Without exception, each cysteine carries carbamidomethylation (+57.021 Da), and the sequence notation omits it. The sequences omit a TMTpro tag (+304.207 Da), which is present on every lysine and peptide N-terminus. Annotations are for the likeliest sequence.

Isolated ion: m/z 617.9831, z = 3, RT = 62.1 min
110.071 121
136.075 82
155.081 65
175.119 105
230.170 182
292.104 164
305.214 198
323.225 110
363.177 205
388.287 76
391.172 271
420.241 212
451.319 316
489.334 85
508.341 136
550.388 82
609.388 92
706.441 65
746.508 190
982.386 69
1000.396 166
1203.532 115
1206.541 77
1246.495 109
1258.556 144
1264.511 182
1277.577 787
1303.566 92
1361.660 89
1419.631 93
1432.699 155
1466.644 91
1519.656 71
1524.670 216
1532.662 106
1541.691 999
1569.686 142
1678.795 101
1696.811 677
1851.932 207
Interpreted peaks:
ion	m/z
tag ion	305.214
b1	420.241
y1	451.319
y9	1361.660
y10	1432.699
parent	1851.932
Top hit: DAPWTSNSSEK and a sodium ion in place of a proton (+21.982 Da), position not fixed by the fragments
Estimated confidence: possible, 40%
Other possibilities: anything else, possible, 60%

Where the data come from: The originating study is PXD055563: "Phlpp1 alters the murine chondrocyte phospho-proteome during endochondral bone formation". Material from Mus musculus was analysed. Conditions of this sample: material: chondrocytes; extract: total protein (unenriched); fraction: 01. Proteolysis: trypsin. Tandem mass spectra were obtained on Orbitrap Fusion Lumos.